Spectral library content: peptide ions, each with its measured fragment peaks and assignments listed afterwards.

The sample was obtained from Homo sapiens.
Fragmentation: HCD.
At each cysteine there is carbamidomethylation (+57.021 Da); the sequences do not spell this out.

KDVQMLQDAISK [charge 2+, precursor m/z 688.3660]
110.072	8	?
129.102	100	y1-H2O
130.086	22	y1-NH3
136.076	19	?
147.113	25	y1
169.134	6	?
175.119	7	?
181.097	5	?
199.108	6	?
209.092	7	?
212.102	5	?
216.134	27	a2
223.155	5	?
226.119	25	b2-H2O
227.103	8	b2-NH3
228.134	7	int(VQ)
234.144	79	y2
240.097	16	?
241.081	6	?
242.150	6	int(LQ)
244.129	22	b2
284.009	6	?
299.137	7	?
315.040	6	?
315.129	6	int(QDA)
325.185	14	b3-H2O
340.150	8	?
343.160	8	int(DVQ)
343.197	14	b3
347.229	13	y3
357.178	8	int(LQD)
373.191	8	int(QML)
405.210	5	?
418.266	38	y4
435.227	5	?
436.219	6	?
454.226	5	b4-NH3
458.295	24	?
474.205	5	int(DVQM)
476.246	8	?
533.292	14	y5
559.253	5	?
597.252	5	?
599.257	8	?
661.363	17	?
672.326	5	?
679.851	8	precursor-NH3(2+)
680.336	18	?
715.383	19	b6
745.448	6	?
761.389	8	?
774.431	27	y7
905.484	33	y8
906.476	19	?
958.465	16	b8
1016.509	13	y9-NH3
1017.510	20	?
1029.509	26	b9
1033.529	6	y9
1132.605	19	y10
1134.611	5	?
1142.589	9	b10
1247.622	20	y11
1249.620	6	?
How sure: 0.99